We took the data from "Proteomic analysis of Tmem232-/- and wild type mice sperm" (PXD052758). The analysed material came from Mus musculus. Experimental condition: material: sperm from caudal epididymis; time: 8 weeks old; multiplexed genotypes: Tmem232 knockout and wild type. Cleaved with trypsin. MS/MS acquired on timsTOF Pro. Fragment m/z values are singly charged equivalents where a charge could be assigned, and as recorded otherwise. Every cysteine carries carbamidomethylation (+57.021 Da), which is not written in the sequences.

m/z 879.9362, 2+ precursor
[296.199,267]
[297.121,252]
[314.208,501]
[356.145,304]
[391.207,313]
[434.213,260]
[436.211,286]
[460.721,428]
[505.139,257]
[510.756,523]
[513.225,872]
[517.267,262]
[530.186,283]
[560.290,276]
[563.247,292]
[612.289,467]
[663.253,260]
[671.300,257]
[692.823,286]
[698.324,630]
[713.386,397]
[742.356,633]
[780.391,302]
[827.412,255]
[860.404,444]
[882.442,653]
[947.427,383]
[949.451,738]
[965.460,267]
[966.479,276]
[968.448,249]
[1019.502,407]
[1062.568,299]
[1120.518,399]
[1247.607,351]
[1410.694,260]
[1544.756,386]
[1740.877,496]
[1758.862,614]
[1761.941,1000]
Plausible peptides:
1) SYVYVQHALWYAMK 0.90
Molecular formula: C85H119N19O20S | Precursor mass error: -1.2 ppm | Species: Mus musculus | Observed mass: 1757.858 Da
What each peak is:
698.324 y5
882.442 y7 +AL
1019.502 y8 +H
513.225 b4
1247.607 b10